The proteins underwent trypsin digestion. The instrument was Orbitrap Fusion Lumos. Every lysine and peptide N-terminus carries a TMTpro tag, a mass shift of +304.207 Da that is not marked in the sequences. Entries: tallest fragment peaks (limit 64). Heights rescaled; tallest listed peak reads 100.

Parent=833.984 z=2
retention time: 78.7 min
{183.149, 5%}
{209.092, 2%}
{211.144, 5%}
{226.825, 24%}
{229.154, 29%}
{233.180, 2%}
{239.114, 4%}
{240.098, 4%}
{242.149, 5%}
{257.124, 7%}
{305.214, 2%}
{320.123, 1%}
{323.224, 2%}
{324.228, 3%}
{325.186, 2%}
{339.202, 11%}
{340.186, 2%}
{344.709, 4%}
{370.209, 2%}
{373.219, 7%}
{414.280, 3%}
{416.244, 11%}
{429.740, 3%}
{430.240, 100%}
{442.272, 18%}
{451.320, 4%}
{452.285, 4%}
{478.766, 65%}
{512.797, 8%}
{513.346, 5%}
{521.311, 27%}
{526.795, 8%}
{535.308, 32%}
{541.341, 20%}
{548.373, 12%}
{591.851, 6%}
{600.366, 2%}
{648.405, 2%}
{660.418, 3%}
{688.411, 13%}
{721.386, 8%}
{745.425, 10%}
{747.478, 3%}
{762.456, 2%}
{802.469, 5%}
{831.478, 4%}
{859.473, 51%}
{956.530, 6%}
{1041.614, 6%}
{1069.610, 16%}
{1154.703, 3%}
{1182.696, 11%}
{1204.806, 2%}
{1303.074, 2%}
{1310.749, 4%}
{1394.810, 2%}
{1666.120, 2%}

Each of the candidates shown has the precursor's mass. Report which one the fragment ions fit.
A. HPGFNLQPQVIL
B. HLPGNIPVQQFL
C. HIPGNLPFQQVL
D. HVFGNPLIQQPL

The answer is D. Series b and y, matched ions: 1 for A, 1 for B, 1 for C and 13 for D.

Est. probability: 99%
Matched peaks: 229.15 y2; 442.27 b1; 541.34 b2; 688.41 b3; 745.43 b4; 859.47 b5; 956.53 b6; 478.77 b6++; 1069.61 b7; 535.31 b7++; 1182.70 b8; 591.85 b8++; 1310.75 b9; 211.14 y2-H2O; 339.20 y3-H2O; 340.19 y3-NH3; 526.80 b7-NH3++; 414.28 a1; 513.35 a2; 660.42 a3; 831.48 a5; 1041.61 a7; 1154.70 a8; 242.15 int. IQ; 257.12 int. QQ; 324.23 int. PLI; 325.19 int. NPL; 370.21 int. IQQ; 452.29 int. PLIQ; 305.21 intact tag